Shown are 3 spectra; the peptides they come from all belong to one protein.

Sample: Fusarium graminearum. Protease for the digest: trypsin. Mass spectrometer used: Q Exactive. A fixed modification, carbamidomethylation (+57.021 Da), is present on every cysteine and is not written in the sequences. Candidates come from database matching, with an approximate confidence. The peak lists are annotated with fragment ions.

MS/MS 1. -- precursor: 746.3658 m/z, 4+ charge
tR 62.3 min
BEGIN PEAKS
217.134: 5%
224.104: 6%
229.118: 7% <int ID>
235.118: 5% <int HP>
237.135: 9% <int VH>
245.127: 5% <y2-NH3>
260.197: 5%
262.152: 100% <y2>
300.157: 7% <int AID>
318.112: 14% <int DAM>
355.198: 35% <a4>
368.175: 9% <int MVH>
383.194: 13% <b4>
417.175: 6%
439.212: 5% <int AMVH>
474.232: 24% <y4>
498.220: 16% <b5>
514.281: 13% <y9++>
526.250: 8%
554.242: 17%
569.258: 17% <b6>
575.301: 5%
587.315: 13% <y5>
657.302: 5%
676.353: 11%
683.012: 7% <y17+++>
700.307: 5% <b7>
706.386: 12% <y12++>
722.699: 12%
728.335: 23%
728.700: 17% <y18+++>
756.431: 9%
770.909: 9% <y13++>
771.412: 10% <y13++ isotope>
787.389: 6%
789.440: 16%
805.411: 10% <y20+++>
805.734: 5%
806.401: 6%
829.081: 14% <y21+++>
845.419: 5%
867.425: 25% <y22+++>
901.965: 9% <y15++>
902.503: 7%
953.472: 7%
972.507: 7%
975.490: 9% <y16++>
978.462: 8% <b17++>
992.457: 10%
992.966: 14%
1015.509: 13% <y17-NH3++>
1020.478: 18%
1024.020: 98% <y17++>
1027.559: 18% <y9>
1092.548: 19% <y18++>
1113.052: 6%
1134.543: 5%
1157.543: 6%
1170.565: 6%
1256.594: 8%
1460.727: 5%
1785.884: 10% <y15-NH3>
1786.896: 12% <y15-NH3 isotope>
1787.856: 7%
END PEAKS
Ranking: {"(pyro)-QSAIDAMVHPFFDELRDPNTKLPDSR": "near certain, 99%"}

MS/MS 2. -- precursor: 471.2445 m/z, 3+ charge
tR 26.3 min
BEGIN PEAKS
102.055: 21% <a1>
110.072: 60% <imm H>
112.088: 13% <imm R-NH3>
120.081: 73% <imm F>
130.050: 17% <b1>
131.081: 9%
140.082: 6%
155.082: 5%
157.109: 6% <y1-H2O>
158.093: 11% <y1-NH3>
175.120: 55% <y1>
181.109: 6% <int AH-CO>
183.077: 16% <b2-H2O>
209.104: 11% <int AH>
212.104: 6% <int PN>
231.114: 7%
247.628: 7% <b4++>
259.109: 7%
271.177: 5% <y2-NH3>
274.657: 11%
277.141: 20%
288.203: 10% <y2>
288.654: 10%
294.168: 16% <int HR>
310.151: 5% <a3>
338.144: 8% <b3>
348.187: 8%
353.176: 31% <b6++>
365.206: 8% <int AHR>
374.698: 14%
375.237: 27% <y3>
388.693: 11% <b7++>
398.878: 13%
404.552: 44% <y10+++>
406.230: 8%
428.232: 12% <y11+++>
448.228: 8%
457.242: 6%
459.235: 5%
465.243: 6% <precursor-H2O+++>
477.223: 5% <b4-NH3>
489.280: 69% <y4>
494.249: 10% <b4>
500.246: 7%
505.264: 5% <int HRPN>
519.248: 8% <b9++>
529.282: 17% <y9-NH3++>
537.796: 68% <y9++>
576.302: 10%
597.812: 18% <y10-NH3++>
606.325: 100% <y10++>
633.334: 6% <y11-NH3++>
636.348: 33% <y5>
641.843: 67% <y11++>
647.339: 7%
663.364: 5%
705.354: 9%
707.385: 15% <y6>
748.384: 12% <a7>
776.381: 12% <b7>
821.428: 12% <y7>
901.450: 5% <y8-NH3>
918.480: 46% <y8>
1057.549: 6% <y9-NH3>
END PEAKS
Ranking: {"(ac)-SAHRPNAFNSLR": "near certain, 99%"}

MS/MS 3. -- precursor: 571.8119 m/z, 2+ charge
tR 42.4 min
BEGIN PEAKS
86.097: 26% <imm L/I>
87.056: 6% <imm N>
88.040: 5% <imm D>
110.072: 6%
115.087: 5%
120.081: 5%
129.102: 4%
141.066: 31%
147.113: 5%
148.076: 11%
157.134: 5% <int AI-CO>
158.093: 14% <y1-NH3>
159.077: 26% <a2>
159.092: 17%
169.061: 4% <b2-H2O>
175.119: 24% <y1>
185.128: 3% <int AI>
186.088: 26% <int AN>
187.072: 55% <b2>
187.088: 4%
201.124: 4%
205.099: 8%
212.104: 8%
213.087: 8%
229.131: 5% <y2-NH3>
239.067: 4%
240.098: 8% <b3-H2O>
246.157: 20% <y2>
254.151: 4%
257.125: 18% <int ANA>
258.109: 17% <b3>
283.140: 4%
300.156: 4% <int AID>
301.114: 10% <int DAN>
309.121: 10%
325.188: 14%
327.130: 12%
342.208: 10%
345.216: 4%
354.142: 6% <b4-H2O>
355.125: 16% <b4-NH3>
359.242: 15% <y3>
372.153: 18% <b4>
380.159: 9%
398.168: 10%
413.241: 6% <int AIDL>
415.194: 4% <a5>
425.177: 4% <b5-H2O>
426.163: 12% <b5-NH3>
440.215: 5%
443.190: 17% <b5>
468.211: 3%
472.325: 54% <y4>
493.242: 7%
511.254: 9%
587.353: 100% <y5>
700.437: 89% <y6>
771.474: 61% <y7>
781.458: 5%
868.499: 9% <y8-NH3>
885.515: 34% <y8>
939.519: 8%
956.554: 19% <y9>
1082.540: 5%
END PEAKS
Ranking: {"ADANAIDLIAR": "near certain, 99%"}

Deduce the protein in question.
Protein kinase domain-containing protein (FUG_LOCUS122030, A0A2H3HJG0, Gibberella zeae).

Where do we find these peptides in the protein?
SAHRPNAFNSLR (2-13), ADANAIDLIAR (287-297), QSAIDAMVHPFFDELRDPNTKLPDSR (307-332).

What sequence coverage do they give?
The coverage comes to 49 of 394 residues, or 12%.